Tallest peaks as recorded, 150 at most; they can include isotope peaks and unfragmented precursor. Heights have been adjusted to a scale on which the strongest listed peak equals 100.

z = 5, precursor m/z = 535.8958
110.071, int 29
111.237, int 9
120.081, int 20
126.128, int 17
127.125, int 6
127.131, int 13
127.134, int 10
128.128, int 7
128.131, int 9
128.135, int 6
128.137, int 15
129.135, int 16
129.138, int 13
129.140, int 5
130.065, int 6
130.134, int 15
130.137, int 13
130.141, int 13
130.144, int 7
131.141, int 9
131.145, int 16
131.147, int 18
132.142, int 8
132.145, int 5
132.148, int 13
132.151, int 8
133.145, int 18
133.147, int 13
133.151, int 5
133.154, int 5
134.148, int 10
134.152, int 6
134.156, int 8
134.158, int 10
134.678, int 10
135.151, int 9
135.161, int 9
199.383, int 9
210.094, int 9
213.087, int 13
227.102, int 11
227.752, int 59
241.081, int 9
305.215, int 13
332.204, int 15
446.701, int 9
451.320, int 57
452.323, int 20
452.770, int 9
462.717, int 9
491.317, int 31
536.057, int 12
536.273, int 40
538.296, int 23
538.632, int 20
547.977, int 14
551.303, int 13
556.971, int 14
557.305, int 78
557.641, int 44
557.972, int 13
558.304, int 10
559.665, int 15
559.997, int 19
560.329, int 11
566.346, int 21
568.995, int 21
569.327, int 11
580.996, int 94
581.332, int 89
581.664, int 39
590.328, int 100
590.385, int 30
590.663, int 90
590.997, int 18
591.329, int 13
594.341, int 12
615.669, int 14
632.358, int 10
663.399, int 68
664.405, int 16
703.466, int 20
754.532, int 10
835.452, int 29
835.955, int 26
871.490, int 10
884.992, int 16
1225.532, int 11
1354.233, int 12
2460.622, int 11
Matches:
1. [+304.2071]-SVVLM[+15.9949]SHLGRPDGVPM[+15.9949]PDK[+304.2071], 0.99
Modifications: a TMTpro tag on the N-terminus, oxidation on M5, oxidation on M16 and a TMTpro tag on K19 | Elemental formula: C104[13C]14H197N27[15N]4O34S2 | Calculated mass: 2674.4432 Da | Protein match: Phosphoglycerate kinase 1 (PGK1, P00558) | Residues: 57-75 | Protein's organism: Homo sapiens | Measured neutral mass: 2674.443 Da | Stretches of unproven order: S1-V2, M5-L8, G9-D12, P15-M16
Assignments:
y(1) 451.320
y(2) 566.346
y(3) 663.399
y(3)++ 332.204
b(2) 491.317
b(3) 590.385
b(4) 703.466
b(8)++ 594.341
b(12)+++ 538.296
b(13)++ 835.452
b(13)+++ 557.305
b(14)++ 884.992
b(14)+++ 590.328
internal PD 213.087
Imm-H 110.071
intact tag 305.215
reporter 126.128
reporter 127.125
reporter 127.131
reporter 127.134
reporter 128.128
reporter 128.131
reporter 128.135
reporter 128.137
reporter 129.135
reporter 129.138
reporter 129.140
reporter 130.134
reporter 130.137
reporter 130.141
reporter 130.144
reporter 131.141
reporter 131.145
reporter 131.147
reporter 132.142
reporter 132.145
reporter 132.148
reporter 132.151
reporter 133.145
reporter 133.147
reporter 133.151
reporter 133.154
reporter 134.148
reporter 134.152
reporter 134.156
reporter 134.158
reporter 135.151
reporter 135.161
y(1) iso1 452.323
b(12)+++ iso1 538.632
b(13)+++ iso1 557.641
b(13)+++ iso2 557.972
b(13)+++ iso3 558.304
b(14)+++ iso1 590.663
b(14)+++ iso2 590.997
b(14)+++ iso3 591.329
y(3) iso1 664.405
b(13)++ iso1 835.955

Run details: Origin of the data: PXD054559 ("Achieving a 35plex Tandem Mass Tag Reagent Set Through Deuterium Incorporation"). The sample was sourced from Homo sapiens. Sample details: material: cells. Digestion was done with trypsin. Fragmentation technique: HCD.